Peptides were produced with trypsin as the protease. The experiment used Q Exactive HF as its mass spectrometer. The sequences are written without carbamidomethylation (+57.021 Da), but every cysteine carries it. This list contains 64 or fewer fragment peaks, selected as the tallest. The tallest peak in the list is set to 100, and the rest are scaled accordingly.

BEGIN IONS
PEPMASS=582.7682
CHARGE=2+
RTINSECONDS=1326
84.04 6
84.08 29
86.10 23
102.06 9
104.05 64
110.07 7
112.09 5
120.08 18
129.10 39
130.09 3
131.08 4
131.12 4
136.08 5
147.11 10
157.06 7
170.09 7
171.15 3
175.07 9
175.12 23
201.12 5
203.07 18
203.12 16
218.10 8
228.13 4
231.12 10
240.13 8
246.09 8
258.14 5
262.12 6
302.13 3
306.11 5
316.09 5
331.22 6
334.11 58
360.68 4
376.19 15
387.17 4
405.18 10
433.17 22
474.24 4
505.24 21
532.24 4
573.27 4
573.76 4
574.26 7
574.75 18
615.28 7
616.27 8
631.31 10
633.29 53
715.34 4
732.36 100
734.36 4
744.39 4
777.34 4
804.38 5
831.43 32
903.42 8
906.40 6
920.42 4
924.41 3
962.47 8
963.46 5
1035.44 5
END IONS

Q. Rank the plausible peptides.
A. SDMVVQESNR
ID confidence: 99%

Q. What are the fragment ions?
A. 84.04: imm E-H2O, 102.06: imm E, 104.05: imm M, 112.09: imm R-NH3, 175.07: a2, 175.12: y1, 203.07: b2, 203.12: internal MV-CO, 228.13: internal VQ, 231.12: internal MV, 306.11: a3, 316.09: b3-H2O, 334.11: b3, 376.19: y3, 405.18: a4, 433.17: b4, 505.24: y4, 532.24: b5, 573.76: precursor-H2O++, 615.28: y5-H2O, 616.27: y5-NH3, 633.29: y5, 715.34: y6-NH3, 732.36: y6, 831.43: y7, 962.47: y8